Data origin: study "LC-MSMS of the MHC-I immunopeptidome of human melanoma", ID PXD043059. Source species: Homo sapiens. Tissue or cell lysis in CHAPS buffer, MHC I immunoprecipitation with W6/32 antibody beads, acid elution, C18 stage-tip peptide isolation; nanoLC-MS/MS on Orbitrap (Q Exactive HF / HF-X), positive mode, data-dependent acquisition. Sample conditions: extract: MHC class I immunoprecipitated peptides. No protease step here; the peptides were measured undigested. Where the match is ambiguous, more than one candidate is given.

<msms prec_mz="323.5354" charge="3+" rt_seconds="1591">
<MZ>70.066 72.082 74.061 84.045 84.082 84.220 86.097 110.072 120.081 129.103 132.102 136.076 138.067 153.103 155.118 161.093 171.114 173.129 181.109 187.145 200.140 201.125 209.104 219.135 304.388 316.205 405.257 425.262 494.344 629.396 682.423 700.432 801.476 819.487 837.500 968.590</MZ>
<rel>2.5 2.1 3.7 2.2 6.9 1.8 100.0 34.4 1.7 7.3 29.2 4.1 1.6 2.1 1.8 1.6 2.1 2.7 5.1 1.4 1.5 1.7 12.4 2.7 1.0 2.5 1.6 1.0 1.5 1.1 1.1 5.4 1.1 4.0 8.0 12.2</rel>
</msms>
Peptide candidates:
#1 HAKAKLTSL	0.90
Elemental formula: C43H77N13O12; Mass error: +3.0 ppm; Explained intensity: 82%; Cleavages seen: 3 of 8; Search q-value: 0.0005; Protein match: Golgin subfamily B member 1 (GOLGB1, Q14789); Neutral mass: 967.584 Da; Residues whose order the peaks leave open: H1-A2, K3-T7
Annotated peaks: 74.061 (immonium T); 84.082 (immonium K-NH3); 86.097 (immonium L/I); 110.072 (immonium H); 132.102 (y1); 181.109 (a2); 200.140 (internal AK); 201.125 (y2-H2O); 209.104 (b2); 219.135 (y2); 316.205 (b6-H2O++); 819.487 (b8-H2O); 837.500 (b8); 968.590 (precursor)